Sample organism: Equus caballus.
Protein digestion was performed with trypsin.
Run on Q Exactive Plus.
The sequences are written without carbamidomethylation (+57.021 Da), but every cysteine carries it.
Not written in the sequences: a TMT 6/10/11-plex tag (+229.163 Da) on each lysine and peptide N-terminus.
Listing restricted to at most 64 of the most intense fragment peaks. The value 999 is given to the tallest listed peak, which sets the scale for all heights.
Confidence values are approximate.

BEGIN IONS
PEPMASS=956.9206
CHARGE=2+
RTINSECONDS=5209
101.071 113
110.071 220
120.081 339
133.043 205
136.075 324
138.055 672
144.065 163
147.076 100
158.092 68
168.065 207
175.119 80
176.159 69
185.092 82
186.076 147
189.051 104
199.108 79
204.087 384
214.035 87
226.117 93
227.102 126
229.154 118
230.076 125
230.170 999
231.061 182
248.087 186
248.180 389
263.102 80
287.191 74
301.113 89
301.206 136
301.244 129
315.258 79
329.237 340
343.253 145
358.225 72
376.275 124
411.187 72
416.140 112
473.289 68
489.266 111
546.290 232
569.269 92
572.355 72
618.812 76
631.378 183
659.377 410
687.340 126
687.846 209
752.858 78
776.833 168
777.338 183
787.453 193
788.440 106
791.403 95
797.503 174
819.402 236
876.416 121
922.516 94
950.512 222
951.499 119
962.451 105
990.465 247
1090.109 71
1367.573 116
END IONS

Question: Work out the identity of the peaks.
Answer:
ion	m/z
y2	248.087
b1	329.237
b2	489.266
b3	546.290
b4	659.377
b5	819.402
b6	876.416
b7	990.465
b10	1367.573
y2-H2O	230.076
y2-NH3	231.061
a1	301.244
a4	631.378
a5	791.403
int(DNA)	301.113
int(DDNA)	416.140
immonium F	120.081
immonium C(cam)	133.043
cleaved tag	230.170

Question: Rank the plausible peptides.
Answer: {"VCGLCGNFDDNAIND": "confident, 99%"}